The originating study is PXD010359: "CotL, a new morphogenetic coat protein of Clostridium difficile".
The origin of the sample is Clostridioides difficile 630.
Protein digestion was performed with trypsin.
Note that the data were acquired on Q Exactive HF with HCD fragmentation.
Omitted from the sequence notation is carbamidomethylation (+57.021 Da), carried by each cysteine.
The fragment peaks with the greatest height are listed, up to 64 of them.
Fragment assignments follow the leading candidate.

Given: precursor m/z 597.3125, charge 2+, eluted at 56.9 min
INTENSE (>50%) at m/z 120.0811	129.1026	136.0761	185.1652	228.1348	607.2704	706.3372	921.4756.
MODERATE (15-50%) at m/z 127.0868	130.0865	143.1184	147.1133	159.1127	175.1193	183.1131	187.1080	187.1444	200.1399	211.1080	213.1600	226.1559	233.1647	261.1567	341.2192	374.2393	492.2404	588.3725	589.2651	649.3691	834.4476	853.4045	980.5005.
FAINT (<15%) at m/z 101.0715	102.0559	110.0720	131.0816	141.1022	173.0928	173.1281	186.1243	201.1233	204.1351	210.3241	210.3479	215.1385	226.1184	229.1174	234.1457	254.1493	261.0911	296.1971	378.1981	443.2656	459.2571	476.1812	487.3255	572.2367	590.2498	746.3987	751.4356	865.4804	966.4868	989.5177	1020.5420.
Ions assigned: imm. F (120.0811), y_1-H2O (129.1026), y_1-NH3 (130.0865), y_1 (147.1133), a_2 (200.1399), b_2-NH3 (211.1080), b_2 (228.1348), y_2 (234.1457), b_3 (341.2192), y_4 (378.1981), y_5 (492.2404), y_6-H2O (589.2651), y_6-NH3 (590.2498), y_6 (607.2704), y_7 (706.3372), y_8 (853.4045), y_9 (966.4868)
Plausible peptides:
- INLFVDNGSSK (prob. 99%)
PTMs: none
Molecular formula: C52H84N14O18
Mass error: +1.4 ppm
Share of listed intensity explained: 40%
From protein: endopeptidase La (CD630_05640, Q189A7)
Taxon: Clostridioides difficile
Measured neutral mass: 1192.610 Da
Order not fixed by the main ion series: I1-N2, G8-S9
Likely interfering peptide: VLDNYTLLNK (2+, m/z 596.83): b_2 (213.1600), y_2 (261.1567), y_3 (374.2393), y_4 (487.3255), y_5 (588.3725), y_6 (751.4356), y_7 (865.4804), y_8 (980.5005)